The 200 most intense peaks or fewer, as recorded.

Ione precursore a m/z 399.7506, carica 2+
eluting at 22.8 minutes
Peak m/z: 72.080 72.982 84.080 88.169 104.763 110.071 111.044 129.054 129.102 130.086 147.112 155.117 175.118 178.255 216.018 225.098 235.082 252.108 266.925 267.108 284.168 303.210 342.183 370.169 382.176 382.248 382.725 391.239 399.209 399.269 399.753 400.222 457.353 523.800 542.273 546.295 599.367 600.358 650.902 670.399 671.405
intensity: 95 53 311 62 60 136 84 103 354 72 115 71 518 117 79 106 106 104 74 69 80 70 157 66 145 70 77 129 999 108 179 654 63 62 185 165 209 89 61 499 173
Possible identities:
  KAARPQK - 0.95
Mods: none
Molecular formula: C34H63N13O9
Theoretical neutral mass: 797.4872 Da
Share of listed intensity explained: 29%
Bond coverage: 3 of 6
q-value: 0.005
Peak annotations: 84.080 K-NH3 immonium, 129.102 y1-H2O, 130.086 y1-NH3, 147.112 y1, 391.239 p-NH3++, 399.753 p++, 599.367 y5, 670.399 y6, 671.405 y6 isotope

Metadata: The sample: organism: Saccharomyces cerevisiae. The protease here was trypsin. Fragmentation | HCD.